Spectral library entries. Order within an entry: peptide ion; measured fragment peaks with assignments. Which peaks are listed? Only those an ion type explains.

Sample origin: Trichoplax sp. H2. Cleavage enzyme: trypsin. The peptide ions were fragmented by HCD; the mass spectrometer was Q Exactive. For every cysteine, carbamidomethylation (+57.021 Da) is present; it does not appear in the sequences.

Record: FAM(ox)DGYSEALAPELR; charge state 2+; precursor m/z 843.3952
514.297=100 [y4], 985.528=74 [y9], 585.335=71 [y5], 288.202=48 [y2], 769.454=45 [y7], 120.081=31 [F immonium], 698.418=31 [y6], 898.496=28 [y8],
263.069=28 [int(M(ox)D)], 175.119=25 [y1], 1320.639=24 [y12], 366.148=19 [b3], 1205.609=18 [y11], 219.113=17 [b2], 1148.592=16 [y10], 320.090=14 [int(M(ox)DG)],
191.117=13 [a2], 637.261=12 [b6-64], 136.075=12 [Y immonium], 481.173=11 [b4], 334.106=10 [int(AM(ox)D)], 219.079=5 [int(AM(ox))], 302.149=5 [b3-64], 497.269=4 [y4-17],
538.195=3 [b5], 474.198=3 [b5-64], 463.167=3 [b4-18], 811.389=3 [prec-64(2+)], 1467.667=2 [y13], 227.102=2 [int(PE)], 243.133=2 [int(EL)]
Certainty: 0.99

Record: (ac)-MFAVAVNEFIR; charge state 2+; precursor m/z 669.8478
120.080=100 [F immonium], 392.162=54 [b3], 321.125=53 [b2], 848.457=48 [y7], 175.118=26 [y1], 777.422=22 [y6], 947.525=19 [y8], 491.230=19 [b4],
102.055=18 [E immonium], 678.352=13 [y5], 143.117=12 [int(AV-28)], 219.112=6 [int(FA)], 288.200=5 [y2], 171.112=5 [int(AV)], 435.267=5 [y3], 562.270=4 [b5],
191.117=3 [int(FA-28)], 564.311=3 [y4], 244.093=3 [int(NE)], 174.057=3 [b1]
Certainty: 0.99

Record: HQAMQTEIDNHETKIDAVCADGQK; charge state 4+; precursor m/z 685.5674
332.194=100 [y3], 678.284=88 [y6], 266.126=81 [b2], 848.393=59 [y8], 249.098=57 [b2-17], 681.311=49 [prec-17(4+)], 963.420=46 [y9], 826.352=43 [b7],
777.358=42 [y7], 468.200=40 [b4], 518.259=26 [y5], 337.161=25 [b3], 596.258=18 [b5], 349.160=18 [b6(2+)], 340.644=17 [b6-17(2+)], 340.152=17 [b6-18(2+)],
681.565=17 [prec-17(4+)+i], 681.068=16 [prec-18(4+)], 1076.488=15 [y10], 631.295=14 [b16(3+)], 258.144=12 [y2-17], 331.145=10 [int(QAM)]
Certainty: 0.99

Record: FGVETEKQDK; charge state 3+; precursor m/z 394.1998
120.081=100 [F immonium], 129.102=43 [y1-18], 84.081=14 [K-17 immonium], 157.097=11 [int(GV)], 517.260=7 [y9(2+)], 102.055=7 [E immonium], 748.385=7 [y6], 430.210=6 [y7-18(2+)],
147.113=5 [y1], 130.087=5 [y1-17], 877.422=4 [y7], 518.292=3 [y4], 84.045=3 [E-18 immonium], 177.102=3 [a2], 205.097=3 [b2], 390.197=2 [y3],
859.414=2 [y7-18], 647.333=1 [y5], 439.216=1 [y7(2+)], 373.171=1 [y3-17], 258.144=1 [int(EK)]
Certainty: 0.99